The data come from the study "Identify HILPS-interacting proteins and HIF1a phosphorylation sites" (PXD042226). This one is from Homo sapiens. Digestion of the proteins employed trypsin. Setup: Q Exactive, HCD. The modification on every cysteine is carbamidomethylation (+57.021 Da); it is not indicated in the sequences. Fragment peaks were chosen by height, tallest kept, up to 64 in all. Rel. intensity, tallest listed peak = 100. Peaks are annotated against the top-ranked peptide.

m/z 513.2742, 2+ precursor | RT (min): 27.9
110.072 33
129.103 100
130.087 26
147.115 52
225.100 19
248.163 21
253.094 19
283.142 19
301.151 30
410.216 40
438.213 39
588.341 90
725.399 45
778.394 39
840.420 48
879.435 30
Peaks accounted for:
mz,ion
110.072,immonium H
129.103,y(1)-H2O
130.087,y(1)-NH3
147.115,y(1)
225.100,int(DH-CO)
248.163,y(2)
253.094,int(DH)
283.142,b(3)-H2O
301.151,b(3)
410.216,a(4)
438.213,b(4)
588.341,y(6)
725.399,y(7)
778.394,b(8)
840.420,y(8)
879.435,b(9)
What it could be:
1. GKDHPTAATK, probability 99%
Mods: none
Formula: C43H72N14O15
Calculated mass: 1024.5302 Da
Precursor error: +3.6 ppm
Cleavages seen: 5 of 9
Protein's organism: Homo sapiens
Measured neutral mass: 1024.534 Da
Order not fixed by the main ion series: G1-K2, P5-A8